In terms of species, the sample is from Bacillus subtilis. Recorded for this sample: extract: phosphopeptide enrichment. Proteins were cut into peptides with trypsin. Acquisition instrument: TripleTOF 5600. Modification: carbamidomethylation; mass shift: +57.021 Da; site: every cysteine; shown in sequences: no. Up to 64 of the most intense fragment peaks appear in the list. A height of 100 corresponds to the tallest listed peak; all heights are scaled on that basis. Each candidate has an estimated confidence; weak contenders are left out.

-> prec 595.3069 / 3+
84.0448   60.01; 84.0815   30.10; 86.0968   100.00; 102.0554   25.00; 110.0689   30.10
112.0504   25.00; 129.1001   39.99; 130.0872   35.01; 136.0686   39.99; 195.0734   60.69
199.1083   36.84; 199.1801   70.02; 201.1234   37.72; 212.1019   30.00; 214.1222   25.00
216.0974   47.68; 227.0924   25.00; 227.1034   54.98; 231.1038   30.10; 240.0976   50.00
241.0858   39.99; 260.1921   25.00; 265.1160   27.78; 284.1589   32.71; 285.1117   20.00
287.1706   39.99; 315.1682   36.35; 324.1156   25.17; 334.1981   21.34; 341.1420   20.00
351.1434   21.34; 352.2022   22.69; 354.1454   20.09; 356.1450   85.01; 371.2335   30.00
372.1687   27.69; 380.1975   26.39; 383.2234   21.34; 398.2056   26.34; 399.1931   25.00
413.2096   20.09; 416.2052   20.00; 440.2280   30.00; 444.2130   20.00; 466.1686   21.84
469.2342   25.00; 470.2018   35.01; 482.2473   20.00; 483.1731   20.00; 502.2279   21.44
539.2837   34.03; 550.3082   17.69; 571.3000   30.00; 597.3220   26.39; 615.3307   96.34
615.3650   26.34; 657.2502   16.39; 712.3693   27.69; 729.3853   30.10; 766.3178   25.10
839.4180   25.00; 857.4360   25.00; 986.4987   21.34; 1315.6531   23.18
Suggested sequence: LIETGGVQEQNPEELK (0.90)
PTMs: none | Formula: C76H126N20O29 | Precursor mass error: -0.6 ppm | Bond coverage: 5 of 15 | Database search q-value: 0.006 | Neutral mass: 1782.899 Da
Peak identities: imm E-H2O = 84.0448; imm K-NH3 = 84.0815; imm L/I = 86.0968; imm E = 102.0554; y1-H2O = 129.1001; y1-NH3 = 130.0872; a2 = 199.1801; internal TGG = 216.0974; y2 = 260.1921; internal NPE = 341.1420; internal PEE = 356.1450; y3-H2O = 371.2335; b6 = 571.3000; y5-H2O = 597.3220; y5 = 615.3307; y6 = 729.3853; y7-H2O = 839.4180; y7 = 857.4360